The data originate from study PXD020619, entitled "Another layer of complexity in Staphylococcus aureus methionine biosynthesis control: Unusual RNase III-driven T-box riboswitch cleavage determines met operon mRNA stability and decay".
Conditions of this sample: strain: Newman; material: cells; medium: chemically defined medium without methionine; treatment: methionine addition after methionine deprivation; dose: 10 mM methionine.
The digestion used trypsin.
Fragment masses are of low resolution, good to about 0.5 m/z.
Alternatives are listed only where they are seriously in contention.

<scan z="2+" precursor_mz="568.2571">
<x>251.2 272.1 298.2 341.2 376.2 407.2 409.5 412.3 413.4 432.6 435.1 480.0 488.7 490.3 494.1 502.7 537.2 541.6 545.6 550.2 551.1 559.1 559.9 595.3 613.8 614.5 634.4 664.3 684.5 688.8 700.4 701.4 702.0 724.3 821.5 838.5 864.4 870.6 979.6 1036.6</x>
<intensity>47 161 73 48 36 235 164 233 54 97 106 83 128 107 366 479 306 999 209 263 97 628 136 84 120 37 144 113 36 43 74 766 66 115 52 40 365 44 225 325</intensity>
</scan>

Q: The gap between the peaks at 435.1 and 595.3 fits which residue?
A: The gap comes to 160.2. The residue that fits is cysteine (C) with carbamidomethylation, residue mass 160.0.

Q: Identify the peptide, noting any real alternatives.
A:
#1 VGDYC(cam)ENR(+10)I (0.99)

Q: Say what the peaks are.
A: y2 +R(+10)I = 298.2; y3 +N = 412.3; y5 +C(cam)E = 701.4; y6 +Y = 864.4; y6²⁺ = 432.6; y7 +D = 979.6; y7²⁺ = 490.3; y8 +G = 1036.6; b3 +VGD = 272.1; b4 +Y = 435.1; b5 +C(cam) = 595.3; b6 +E = 724.3; b7 +N = 838.5; b8²⁺ +R(+10) = 502.7; a4 = 407.2; prec-H2O²⁺ = 559.1; y3+i = 413.4

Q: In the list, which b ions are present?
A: b3, b4, b5, b6, b7 and b8.